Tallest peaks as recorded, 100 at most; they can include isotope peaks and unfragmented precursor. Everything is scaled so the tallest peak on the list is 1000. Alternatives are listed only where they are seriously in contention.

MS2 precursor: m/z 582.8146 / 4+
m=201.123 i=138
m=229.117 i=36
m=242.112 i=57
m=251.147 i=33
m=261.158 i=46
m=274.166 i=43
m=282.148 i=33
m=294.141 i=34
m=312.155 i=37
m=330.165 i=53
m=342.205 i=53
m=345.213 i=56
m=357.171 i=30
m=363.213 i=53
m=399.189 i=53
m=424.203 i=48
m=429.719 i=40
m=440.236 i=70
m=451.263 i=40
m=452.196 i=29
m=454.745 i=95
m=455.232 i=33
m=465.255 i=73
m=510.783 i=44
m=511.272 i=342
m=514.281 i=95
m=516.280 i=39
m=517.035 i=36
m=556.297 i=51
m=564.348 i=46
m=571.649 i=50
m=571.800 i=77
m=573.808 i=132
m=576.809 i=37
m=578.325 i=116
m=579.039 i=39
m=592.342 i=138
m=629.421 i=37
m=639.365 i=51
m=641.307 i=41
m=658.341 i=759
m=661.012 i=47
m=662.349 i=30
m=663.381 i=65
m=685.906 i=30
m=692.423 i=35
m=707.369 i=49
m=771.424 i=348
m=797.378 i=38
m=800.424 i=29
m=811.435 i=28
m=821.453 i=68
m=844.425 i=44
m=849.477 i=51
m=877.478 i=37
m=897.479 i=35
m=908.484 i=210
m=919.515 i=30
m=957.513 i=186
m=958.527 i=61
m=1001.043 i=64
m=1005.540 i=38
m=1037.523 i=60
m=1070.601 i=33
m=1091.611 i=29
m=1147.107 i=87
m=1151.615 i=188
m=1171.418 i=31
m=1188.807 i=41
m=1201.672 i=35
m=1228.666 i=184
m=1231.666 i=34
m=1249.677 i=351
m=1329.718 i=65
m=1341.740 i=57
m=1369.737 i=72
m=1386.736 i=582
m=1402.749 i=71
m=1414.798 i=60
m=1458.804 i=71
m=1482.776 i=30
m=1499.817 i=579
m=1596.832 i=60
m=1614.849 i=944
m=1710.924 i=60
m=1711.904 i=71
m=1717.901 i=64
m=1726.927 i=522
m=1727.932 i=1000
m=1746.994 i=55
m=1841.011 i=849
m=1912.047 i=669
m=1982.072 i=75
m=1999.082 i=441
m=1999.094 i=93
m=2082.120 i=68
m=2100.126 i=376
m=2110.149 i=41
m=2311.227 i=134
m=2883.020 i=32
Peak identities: 440.236 -> y3 | 511.272 -> y4 | 658.341 -> y5 | 771.424 -> y6 | 908.484 -> y7 | 454.745 -> y7++ | 1037.523 -> y8 | 1249.677 -> y10 | 1386.736 -> y11 | 1499.817 -> y12 | 1614.849 -> y13 | 1727.932 -> y14 | 1841.011 -> y15 | 1912.047 -> y16 | 1999.082 -> y17 | 2100.126 -> y18 | 229.117 -> b2 | 330.165 -> b3 | 641.307 -> y5-NH3 | 1231.666 -> y10-H2O | 1596.832 -> y13-H2O | 1982.072 -> y17-NH3 | 2082.120 -> y18-H2O | 312.155 -> b3-H2O | 399.189 -> b4-H2O | 1402.749 -> b13-H2O | 201.123 -> a2 | 251.147 -> internal-LH | 261.158 -> internal-LF
Sequence: DLTSAILDLHVLEHLFAQHR
How sure: confident, 99%
Elemental formula: C105H166N30O30
Monoisotopic mass: 2327.2386 Da
Bond coverage: 15 of 19
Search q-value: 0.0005
Protein: Tyrosine-protein kinase JAK3 (Jak3, Q62137)
Taxon: Mus musculus
Neutral mass: 2327.229 Da
Order taken from the database: D1-L2, V11-L12, Q18-R20

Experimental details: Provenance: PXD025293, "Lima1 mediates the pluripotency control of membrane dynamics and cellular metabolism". Sample organism: Mus musculus. The sample: treatment: proximity-dependent biotinylation of Lima1 interactors; extract: anti-biotin antibody enrichment of biotinylated peptides. Enzyme used for proteolysis: trypsin. Tandem mass spectra were obtained on timsTOF Pro. Where isotope peaks gave a fragment's charge, it was converted to its singly charged m/z.